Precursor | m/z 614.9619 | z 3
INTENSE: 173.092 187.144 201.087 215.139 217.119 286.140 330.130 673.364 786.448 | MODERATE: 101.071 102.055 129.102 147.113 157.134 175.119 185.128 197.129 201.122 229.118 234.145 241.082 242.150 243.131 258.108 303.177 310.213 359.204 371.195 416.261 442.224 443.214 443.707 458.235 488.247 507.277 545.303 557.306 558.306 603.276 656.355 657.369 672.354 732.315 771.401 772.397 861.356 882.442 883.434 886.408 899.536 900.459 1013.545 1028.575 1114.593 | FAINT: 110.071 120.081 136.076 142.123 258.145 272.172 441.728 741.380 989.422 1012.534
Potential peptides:
1. AIEQADLLQEEDESPR (highly likely)
PTMs: none | Theoretical neutral mass: 1841.8643 Da | Precursor mass error: -0.2 ppm | Protein's organism: Homo sapiens | Precursor neutral mass: 1841.864 Da | Stretches of unproven order: E3-Q4, A5-L7
Interpreted peaks: Q immonium (101.07); E immonium (102.06); a2 (157.13); y1 (175.12); b2 (185.13); y2 (272.17); y3 (359.20); b4 (442.22); y4 (488.25); y5 (603.28); y6 (732.32); b7 (741.38); y7 (861.36); y15^2+ (886.41); y8 (989.42)

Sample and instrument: Species in the dataset: Homo sapiens and Mus musculus. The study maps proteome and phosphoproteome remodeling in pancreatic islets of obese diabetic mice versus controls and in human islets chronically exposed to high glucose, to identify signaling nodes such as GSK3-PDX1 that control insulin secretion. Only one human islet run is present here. Protease used: trypsin. The instrument in this experiment was Q Exactive; ions were fragmented by HCD.